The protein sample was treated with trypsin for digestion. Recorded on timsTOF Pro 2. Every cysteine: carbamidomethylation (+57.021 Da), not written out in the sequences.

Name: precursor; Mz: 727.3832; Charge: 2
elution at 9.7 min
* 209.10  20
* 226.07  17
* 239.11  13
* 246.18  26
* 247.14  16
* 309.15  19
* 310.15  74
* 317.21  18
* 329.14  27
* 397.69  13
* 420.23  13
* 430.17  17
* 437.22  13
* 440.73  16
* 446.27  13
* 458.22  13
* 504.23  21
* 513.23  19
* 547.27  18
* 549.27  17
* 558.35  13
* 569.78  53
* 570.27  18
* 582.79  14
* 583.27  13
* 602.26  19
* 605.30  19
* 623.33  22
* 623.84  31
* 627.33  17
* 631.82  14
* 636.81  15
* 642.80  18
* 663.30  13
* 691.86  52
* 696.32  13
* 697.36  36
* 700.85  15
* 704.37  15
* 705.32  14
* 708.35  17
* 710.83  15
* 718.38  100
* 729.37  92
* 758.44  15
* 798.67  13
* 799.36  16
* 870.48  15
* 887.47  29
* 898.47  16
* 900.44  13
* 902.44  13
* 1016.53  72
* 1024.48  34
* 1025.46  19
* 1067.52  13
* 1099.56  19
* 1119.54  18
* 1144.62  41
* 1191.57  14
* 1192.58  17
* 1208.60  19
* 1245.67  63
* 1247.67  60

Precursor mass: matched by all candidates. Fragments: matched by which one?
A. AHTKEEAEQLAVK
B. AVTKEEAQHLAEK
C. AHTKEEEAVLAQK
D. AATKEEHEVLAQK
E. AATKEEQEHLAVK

A, that is, AHTKEEAEQLAVK. The b and y ion matches total 15 for A, 2 for B, 11 for C, 2 for D and 5 for E.

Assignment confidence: 0.99
Annotated peaks: y2 246.18, y3 317.21, y5 558.35, y7 758.44, y8 887.47, y9 1016.53, y10 1144.62, y11 1245.67, y11(2+) 623.33, y12(2+) 691.86, b2 209.10, b3 310.15, b6 696.32, b9 1024.48, b11 1208.60, b4-H2O 420.23, b5-H2O 549.27, b9-NH3(2+) 504.23, b10-H2O 1119.54, b11-NH3 1191.57, parent-H2O(2+) 718.38, int. AEQ 329.14, int. KEEA 458.22, b11-NH3 iso1 1192.58